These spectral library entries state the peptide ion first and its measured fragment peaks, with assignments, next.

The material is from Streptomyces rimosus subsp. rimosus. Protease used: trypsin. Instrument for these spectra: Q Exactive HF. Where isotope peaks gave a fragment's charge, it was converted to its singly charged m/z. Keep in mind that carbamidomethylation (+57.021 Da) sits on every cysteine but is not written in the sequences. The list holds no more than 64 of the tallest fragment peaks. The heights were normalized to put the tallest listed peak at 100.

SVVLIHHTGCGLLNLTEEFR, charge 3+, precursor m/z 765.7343
159.11	74	a2
175.12	17	y1
185.17	7	int(VL-CO)
187.11	57	b2
187.14	13	int(LT-CO)
197.13	7	int(LT-H2O)
213.16	8	int(VL)
215.14	16	int(LT)
228.13	7	int(LN)
275.13	14	int(HH)
286.18	44	b3
314.14	6	?
314.21	7	?
322.19	25	y2
364.24	7	int(LIH)
384.20	7	?
399.26	14	b4
451.23	13	y3
580.27	13	y4
681.32	71	y5
735.34	8	?
755.42	9	?
763.33	8	?
794.41	44	y6
805.42	11	?
876.42	16	?
891.42	10	y7-NH3
904.48	7	?
908.45	100	y7
919.42	7	?
936.41	11	?
970.51	44	?
975.49	23	?
989.50	7	?
990.48	6	?
1021.53	56	y8
1032.51	15	?
1049.50	6	?
1060.57	17	?
1069.58	11	?
1070.58	18	?
1088.56	12	?
1088.57	7	?
1103.56	8	?
1104.57	9	b10
1161.58	75	b11
1191.64	14	y10
1246.68	42	a12
1274.67	39	b12
1315.70	7	?
1387.76	10	b13
1408.69	28	y12
1501.80	14	b14
1509.74	39	y13
1628.79	21	y14-H2O
1646.80	51	y14
1765.84	19	y15-H2O
1783.86	36	y15
1878.93	9	y16-H2O
1896.94	14	y16
1992.01	10	y17-H2O
2010.03	28	y17
2091.08	16	y18-H2O
2109.10	35	y18
Est. probability: 0.99

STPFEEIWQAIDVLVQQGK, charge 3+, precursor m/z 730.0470
157.13	9	int(AI-CO)
159.09	49	imm(W)
161.09	21	a2
185.13	7	int(AI)
185.17	9	int(VL-CO)
187.09	13	?
187.11	12	y2-NH3
189.09	20	b2
203.09	6	?
204.11	7	?
204.13	13	y2
213.16	8	int(VL)
215.10	10	int(DV)
217.13	17	int(PF-CO)
228.14	8	int(VQ)
229.12	9	int(ID)
245.13	17	int(PF)
257.13	7	int(QQ)
286.14	8	b3
298.12	11	?
300.15	13	int(AID)
314.18	13	y3-H2O
315.14	14	int(WQ)
328.19	24	int(IDV)
332.19	33	y3
374.17	28	int(PFE)
386.19	10	int(WQA)
399.22	8	int(AIDV)
410.20	6	?
425.21	7	?
427.26	7	int(DVLV)
428.22	11	int(QAID)
442.24	18	y4-H2O
443.23	40	y4-NH3
460.25	41	y4
503.22	67	int(PFEE)
559.32	77	y5
588.30	15	?
598.29	7	?
614.29	11	?
616.30	65	int(PFEEI)
655.28	6	?
656.26	8	?
672.41	68	y6
673.29	7	b6-H2O
691.30	6	b6
761.41	11	?
768.36	18	?
771.47	34	y7
774.39	9	?
786.36	8	?
802.38	55	int(PFEEIW)
869.47	6	y8-NH3
874.50	14	?
886.50	100	y8
930.44	37	?
972.45	6	b8-H2O
999.59	30	y9
1001.47	29	?
1001.48	13	?
1070.63	36	y10
1181.65	7	y11-NH3
1229.59	14	?
1384.77	9	y12
Est. probability: 0.99

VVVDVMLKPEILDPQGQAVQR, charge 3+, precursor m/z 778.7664
171.15	24	a2
173.09	2	?
175.12	5	y1
199.14	21	b2
201.09	3	?
215.10	4	int(VD)
226.12	6	int(PQ)
227.10	3	int(PE)
242.19	4	int(LK)
268.13	3	?
283.14	4	?
303.18	3	y2
314.17	11	int(VVD)
337.15	7	?
340.19	3	int(PEI)
346.14	8	int(DVM)
355.16	8	?
379.21	3	?
413.24	11	b4
426.20	3	?
445.21	5	int(VDVM)
459.23	6	int(DVML)
473.28	5	y4
483.22	2	?
507.27	10	?
512.31	4	b5
540.24	2	?
544.28	4	?
558.30	4	?
568.30	6	int(PEILD)
581.37	3	?
601.34	3	y5
622.29	17	?
626.32	2	?
643.35	4	b6
657.37	3	?
658.36	26	y6
696.40	6	?
735.38	24	?
756.44	3	b7
769.40	4	y7-NH3
786.42	11	y7
789.93	3	y14^2+
834.45	23	?
866.45	7	y8-NH3
883.48	100	y8
940.52	4	?
947.53	7	?
998.50	13	y9
1013.45	5	?
1034.57	8	?
1086.57	3	?
1111.59	7	y10
1135.61	4	?
1154.61	3	?
1223.67	7	?
1253.68	5	?
1319.70	15	?
1367.61	3	?
1450.77	22	y13
1451.78	22	y13 isotope
1578.86	3	y14
2037.09	3	y18
2136.15	7	y19
Est. probability: 0.99

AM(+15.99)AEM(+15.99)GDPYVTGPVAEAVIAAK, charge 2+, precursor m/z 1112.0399
169.13	6	?
175.12	17	?
191.09	10	?
197.13	9	?
201.09	5	?
205.06	4	?
218.15	5	y2
219.08	11	b2
258.11	5	?
272.17	17	?
289.19	10	y3
290.12	7	b3
298.18	6	?
314.17	5	?
320.09	9	int(M(+15.99)GD)
326.17	13	?
348.12	5	int(M(+15.99)AE)
402.27	10	y4
403.18	5	?
419.16	12	b4
425.18	10	?
461.24	5	int(PYVT)
472.24	29	?
480.25	5	?
498.26	5	?
516.27	11	?
520.17	18	?
555.28	4	?
572.38	5	y6
623.28	10	?
640.33	11	?
674.25	18	b7-CH4SO
701.42	5	y7
711.36	5	?
725.37	7	?
738.25	22	b7
751.36	8	?
850.43	5	?
968.59	7	y10
974.52	5	?
979.48	4	?
1025.60	21	y11
1084.57	5	?
1094.54	8	?
1126.65	43	y12
1142.54	9	?
1175.55	5	?
1205.57	5	?
1225.73	16	y13
1240.65	5	?
1288.62	6	?
1313.63	5	?
1324.61	11	?
1423.68	5	?
1466.71	100	?
1485.83	79	y15
1568.78	11	?
1595.76	38	?
1657.87	11	y17
1677.77	8	?
1678.80	6	?
1708.85	20	?
2205.07	10	?
2224.11	23	?
Est. probability: 0.99

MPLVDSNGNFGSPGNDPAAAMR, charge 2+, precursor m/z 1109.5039
175.12	8	y1
183.15	4	int(PL-CO)
191.09	2	?
201.11	4	a2
211.14	8	int(PL)
229.10	5	b2
306.16	5	y2
310.21	9	int(PLV)
324.18	4	b3-H2O
342.19	31	b3
377.20	7	y3
384.15	2	int(PGND)
413.26	8	a4
425.24	12	int(PLVD)
429.20	2	?
441.25	7	b4
448.24	5	y4
512.27	2	int(PLVDS)
556.28	10	b5
599.30	3	y6-NH3
616.33	100	y6
626.31	2	int(PLVDSN)
643.31	2	b6
731.35	5	y7
739.35	2	b7-H2O
757.39	6	?
797.37	2	?
814.37	2	b8
828.43	2	?
845.40	2	y8
902.42	4	y9
911.39	3	b9-NH3
928.42	4	b9
982.45	4	y10-NH3
999.47	60	y10
1058.47	1	b10-NH3
1070.49	2	?
1075.50	3	b10
1086.50	13	y11
1089.54	2	?
1126.51	2	?
1143.53	34	y12
1201.54	4	b12-H2O
1219.56	3	?
1290.59	15	y13
1292.62	2	?
1390.64	4	?
1404.64	9	y14
1422.64	2	?
1425.76	8	?
1461.66	18	y15
1471.65	1	?
1575.70	9	y16
1645.72	2	y17-NH3
1662.73	20	y17
1677.77	2	?
1760.75	6	?
1777.76	31	y18
1876.83	9	y19
1989.91	6	y20
2086.96	3	y21
2182.98	2	?
2200.98	3	?
2219.14	13	?
Est. probability: 0.99